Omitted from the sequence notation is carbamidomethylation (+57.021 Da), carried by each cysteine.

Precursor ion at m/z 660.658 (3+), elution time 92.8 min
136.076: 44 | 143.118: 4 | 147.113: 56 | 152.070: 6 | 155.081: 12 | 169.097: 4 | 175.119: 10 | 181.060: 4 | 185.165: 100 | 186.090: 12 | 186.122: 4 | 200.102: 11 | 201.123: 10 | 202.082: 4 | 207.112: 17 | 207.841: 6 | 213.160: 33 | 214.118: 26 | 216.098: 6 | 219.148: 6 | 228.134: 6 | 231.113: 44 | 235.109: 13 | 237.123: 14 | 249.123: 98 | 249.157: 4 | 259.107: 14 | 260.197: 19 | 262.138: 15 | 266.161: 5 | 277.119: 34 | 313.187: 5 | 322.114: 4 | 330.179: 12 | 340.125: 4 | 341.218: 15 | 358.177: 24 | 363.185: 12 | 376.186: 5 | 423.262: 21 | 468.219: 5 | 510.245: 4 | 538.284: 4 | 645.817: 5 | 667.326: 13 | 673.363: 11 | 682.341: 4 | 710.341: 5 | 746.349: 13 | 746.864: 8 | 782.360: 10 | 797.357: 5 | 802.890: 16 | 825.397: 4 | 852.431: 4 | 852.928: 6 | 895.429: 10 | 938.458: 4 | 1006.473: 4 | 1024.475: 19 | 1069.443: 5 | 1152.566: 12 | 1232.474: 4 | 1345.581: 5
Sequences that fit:
  EFVISDHKELDEDYIK: 0.99
Modified residues: none; Calculated mass: 1978.9524 Da; Share of listed intensity explained: 64%; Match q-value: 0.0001; Neutral mass: 1978.952 Da; Order taken from the database: E1-F2, S5-H7
Assigned peaks: immonium Y 136.076, y1 147.113, int(VI-CO) 185.165, int(IS) 201.123, int(VI) 213.160, a2 249.123, b2-H2O 259.107, y2 260.197, int(HK) 266.161, b2 277.119, int(SDH-H2O) 322.114, int(SDH) 340.125, b3-H2O 358.177, b3 376.186, y3 423.262, int(SDHK) 468.219, y4 538.284, y5 667.326, y12^2 746.349, y6 782.360, y13^2 802.890, y14^2 852.431, y14^2 13C 852.928, y7 895.429, b8-H2O 938.458, y8-H2O 1006.473, y8 1024.475, y9 1152.566

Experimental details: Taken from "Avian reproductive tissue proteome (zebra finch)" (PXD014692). The sample is from Taeniopygia guttata. The proteins underwent trypsin digestion. Peptides were fragmented with HCD and the spectra were recorded on Q Exactive.